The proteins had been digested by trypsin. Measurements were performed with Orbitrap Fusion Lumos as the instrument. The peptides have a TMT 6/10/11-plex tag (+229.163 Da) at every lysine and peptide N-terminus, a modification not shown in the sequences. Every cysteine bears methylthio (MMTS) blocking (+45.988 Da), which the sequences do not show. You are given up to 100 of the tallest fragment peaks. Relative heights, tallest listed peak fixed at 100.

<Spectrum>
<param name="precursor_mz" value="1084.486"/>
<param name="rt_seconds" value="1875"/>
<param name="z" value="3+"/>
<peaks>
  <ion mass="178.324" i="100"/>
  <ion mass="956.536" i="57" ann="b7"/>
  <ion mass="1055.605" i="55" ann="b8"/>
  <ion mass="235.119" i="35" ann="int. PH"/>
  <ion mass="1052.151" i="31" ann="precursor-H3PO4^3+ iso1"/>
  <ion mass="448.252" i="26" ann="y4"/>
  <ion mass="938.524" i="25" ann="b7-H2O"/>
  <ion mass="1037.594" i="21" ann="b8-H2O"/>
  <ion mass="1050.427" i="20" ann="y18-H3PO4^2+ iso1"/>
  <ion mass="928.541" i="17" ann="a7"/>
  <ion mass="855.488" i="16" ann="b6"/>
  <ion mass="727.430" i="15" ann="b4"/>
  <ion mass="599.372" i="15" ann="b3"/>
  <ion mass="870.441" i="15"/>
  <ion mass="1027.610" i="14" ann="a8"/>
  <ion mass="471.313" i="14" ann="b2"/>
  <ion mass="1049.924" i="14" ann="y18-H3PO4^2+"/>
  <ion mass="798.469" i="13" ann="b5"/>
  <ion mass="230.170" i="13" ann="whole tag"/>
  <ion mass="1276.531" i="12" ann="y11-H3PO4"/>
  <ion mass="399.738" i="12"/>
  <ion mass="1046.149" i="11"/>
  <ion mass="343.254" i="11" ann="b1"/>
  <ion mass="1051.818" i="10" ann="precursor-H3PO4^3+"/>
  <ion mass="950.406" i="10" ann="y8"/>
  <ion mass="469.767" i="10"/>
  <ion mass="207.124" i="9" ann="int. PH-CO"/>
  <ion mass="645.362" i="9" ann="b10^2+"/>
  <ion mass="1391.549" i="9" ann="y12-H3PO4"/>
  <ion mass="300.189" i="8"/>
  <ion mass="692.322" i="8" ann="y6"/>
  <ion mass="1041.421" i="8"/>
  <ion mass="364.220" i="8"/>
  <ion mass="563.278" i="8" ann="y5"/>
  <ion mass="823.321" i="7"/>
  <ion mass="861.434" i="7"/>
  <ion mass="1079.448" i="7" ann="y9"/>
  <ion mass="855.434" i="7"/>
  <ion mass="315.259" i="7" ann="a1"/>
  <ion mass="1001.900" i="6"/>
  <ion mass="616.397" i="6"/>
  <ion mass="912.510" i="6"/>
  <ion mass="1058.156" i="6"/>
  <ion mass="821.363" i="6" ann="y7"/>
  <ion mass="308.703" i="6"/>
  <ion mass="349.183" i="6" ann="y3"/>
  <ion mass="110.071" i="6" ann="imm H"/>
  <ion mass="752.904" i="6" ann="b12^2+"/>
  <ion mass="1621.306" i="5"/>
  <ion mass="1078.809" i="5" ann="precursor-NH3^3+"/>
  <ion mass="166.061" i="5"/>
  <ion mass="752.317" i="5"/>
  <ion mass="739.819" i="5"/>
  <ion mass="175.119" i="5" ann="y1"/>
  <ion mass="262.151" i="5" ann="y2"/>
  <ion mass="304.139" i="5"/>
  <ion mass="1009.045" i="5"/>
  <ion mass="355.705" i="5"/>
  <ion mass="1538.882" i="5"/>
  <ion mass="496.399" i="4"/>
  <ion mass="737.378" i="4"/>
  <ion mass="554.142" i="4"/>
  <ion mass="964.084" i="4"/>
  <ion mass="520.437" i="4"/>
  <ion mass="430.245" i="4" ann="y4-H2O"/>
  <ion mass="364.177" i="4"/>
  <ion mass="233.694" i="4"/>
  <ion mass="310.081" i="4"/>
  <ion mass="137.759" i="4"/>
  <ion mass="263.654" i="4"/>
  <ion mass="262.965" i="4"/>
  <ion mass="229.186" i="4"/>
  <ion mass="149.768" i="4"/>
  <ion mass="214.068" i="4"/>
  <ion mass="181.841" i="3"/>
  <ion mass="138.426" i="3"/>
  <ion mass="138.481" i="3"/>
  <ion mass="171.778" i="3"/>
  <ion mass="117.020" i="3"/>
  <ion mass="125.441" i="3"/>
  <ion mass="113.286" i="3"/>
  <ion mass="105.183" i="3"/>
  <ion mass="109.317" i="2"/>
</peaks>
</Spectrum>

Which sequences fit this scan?
IQQQAGTVPHSQEEDS[Phospho]QEEEEDVSSR (very likely, 90%)

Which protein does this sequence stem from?
Transmembrane protein 51 (Tmem51, Q99LG1), residues 99 to 124.